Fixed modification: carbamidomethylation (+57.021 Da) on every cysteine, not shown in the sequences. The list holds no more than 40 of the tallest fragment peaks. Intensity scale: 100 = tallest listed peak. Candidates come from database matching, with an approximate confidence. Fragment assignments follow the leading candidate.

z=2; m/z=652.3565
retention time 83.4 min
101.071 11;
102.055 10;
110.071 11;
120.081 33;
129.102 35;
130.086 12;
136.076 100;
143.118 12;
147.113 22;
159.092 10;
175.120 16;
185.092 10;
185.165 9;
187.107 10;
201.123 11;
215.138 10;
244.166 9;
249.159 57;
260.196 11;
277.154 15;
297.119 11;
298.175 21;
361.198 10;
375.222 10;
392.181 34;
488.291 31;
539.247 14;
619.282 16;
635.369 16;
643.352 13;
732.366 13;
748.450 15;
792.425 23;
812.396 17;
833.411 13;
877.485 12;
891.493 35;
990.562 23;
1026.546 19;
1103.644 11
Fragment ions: 101.071 [a1]; 102.055 [imm(E)]; 120.081 [imm(F)]; 129.102 [y1-H2O]; 130.086 [y1-NH3]; 147.113 [y1]; 260.196 [y2]; 297.119 [b3-NH3]; 488.291 [y4]; 539.247 [b5-NH3]; 635.369 [y5]; 643.352 [precursor-H2O(2+)]; 748.450 [y6]; 877.485 [y7]; 990.562 [y8]
Sequence: QNALELFPMLK
Confidence: 99%
Alternatives: none found
Modified residues: none
Error: -1.6 ppm
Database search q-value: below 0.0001
Protein: Glycerol-3-phosphate dehydrogenase (100113822, A0A7M7QC69)
Protein's organism: Nasonia vitripennis
Observed mass: 1302.698 Da
Order not shown by the fragments: Q1-A3, P8-M9

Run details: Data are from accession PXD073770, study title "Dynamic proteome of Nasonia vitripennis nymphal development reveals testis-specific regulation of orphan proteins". Biological source: Nasonia vitripennis. The peptides result from digestion with trypsin. Spectra were acquired on Q Exactive HF.